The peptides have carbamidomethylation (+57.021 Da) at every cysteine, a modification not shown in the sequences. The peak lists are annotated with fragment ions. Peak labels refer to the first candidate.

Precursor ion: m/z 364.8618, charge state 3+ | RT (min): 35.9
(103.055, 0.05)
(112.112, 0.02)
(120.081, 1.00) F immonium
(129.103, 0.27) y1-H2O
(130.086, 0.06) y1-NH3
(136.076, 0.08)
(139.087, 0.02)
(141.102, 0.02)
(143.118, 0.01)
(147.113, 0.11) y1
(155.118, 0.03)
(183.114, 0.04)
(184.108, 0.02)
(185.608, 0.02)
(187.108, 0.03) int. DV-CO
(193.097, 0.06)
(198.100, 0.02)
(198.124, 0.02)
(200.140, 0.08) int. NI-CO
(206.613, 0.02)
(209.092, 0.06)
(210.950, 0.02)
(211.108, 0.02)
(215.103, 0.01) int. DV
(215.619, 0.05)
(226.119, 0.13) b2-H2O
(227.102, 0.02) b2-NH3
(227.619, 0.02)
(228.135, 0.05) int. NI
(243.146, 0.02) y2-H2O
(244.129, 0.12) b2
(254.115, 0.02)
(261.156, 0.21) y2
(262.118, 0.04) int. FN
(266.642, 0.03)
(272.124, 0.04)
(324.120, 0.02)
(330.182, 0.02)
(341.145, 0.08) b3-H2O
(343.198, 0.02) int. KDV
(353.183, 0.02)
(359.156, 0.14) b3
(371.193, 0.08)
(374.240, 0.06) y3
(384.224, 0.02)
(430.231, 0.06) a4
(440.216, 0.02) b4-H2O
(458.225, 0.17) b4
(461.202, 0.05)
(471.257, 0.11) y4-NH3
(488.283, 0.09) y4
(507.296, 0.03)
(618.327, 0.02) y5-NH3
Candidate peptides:
* DKDVFNINK: 99%
Chemical formula: C48H77N13O16; Theoretical neutral mass: 1091.5611 Da; Mass error: +2.2 ppm; Intensity explained: 76%; Backbone bonds with an ion: 7 of 8; Protein's organism: Clostridioides difficile; Observed mass: 1091.564 Da; Residues whose order the peaks leave open: D1-K2

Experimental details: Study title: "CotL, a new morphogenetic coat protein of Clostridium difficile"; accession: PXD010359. Sample species: Clostridioides difficile 630. The peptides result from digestion with trypsin. How were the spectra acquired? On Q Exactive HF, using HCD.